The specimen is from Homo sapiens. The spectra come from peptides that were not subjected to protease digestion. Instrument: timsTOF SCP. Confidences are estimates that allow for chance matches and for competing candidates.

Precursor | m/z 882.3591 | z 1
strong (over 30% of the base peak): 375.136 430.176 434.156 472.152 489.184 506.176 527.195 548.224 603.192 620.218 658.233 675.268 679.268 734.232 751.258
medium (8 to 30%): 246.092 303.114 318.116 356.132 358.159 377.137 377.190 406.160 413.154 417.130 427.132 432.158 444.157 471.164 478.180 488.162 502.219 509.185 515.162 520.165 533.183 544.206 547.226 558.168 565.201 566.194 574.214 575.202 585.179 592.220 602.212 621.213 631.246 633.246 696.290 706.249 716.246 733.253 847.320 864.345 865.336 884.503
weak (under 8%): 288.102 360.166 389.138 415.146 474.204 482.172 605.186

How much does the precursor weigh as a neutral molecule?
881.352 Da = 1 × (m/z − 1.00728).

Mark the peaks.
751.258: b7, 620.218: b6, 603.192: b6-NH3, 375.136: b4, 434.156: int. MGMN, 506.176: b5, 548.224: y5-NH3, 679.268: y6-NH3, 734.232: b7-NH3, 696.290: y6, 865.336: precursor-NH3, 303.114: int. GMN, 621.213: b6 isotope, 377.190: y3, 478.180: a5, 318.116: b3, 602.212: b6-H2O, 733.253: b7-H2O, 377.137: int. MNM, 864.345: precursor-H2O, 488.162: b5-H2O, 246.092: int. MN, 592.220: a6

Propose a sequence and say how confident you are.
DAMGMNMI, 99%

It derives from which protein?
3-hydroxy-3-methylglutaryl-coenzyme A reductase (HMGCR, P04035), residues 653 to 660.

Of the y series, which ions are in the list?
y3 and y6.

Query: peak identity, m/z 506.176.
m/z 506.176 corresponds to b5, i.e. the first 5 residues (DAMGM), charge 1+.

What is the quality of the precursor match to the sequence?
Using the theoretical m/z of 882.3518, one obtains an error of +8.3 ppm.